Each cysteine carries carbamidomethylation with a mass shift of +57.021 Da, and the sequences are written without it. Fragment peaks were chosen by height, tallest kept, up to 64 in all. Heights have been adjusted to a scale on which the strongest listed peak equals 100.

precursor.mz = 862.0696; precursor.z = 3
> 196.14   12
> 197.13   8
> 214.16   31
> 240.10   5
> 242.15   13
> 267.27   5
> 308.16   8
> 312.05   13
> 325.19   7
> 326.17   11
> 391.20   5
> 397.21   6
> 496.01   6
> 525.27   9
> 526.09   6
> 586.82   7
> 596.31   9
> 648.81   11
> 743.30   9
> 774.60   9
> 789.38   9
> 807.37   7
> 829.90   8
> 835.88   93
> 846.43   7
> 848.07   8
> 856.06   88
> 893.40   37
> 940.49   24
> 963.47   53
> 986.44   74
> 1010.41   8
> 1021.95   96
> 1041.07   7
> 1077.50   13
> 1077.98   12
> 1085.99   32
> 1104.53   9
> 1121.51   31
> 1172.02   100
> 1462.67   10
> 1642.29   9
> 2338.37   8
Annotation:
648.81	y10^2+
807.37	y13^2+ +TTD
835.88	y14^2+ +G
893.40	y15^2+ +D
986.44	y16^2+ +W
1021.95	y17^2+ +A
1085.99	y18^2+ +Q
1121.51	y19^2+ +A
1172.02	y20^2+ +T
242.15	b2 +QI
325.19	b3-H2O
326.17	b3-NH3
397.21	b4-NH3
525.27	b5-NH3
596.31	b6-NH3
214.16	a2
856.06	precursor-H2O^3+
391.20	internal-YQV
Candidate peptides:
#1 QITAQAWDGTTDYQVEETSRER, 0.90
Modified residues: none
Formula: C108H166N32O42
Theoretical neutral mass: 2583.1837 Da
Intensity explained: 71%
Cleavages seen: 9 of 21
From protein: 17S U2 SnRNP complex component HTATSF1 (HTATSF1, O43719)
Position in protein: 341-362
Measured neutral mass: 2583.187 Da
Residues whose order the peaks leave open: Q1-I2, T10-D12, Y13-R22

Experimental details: Species: Homo sapiens. Peptides were produced with trypsin as the protease. The fragments were produced by HCD.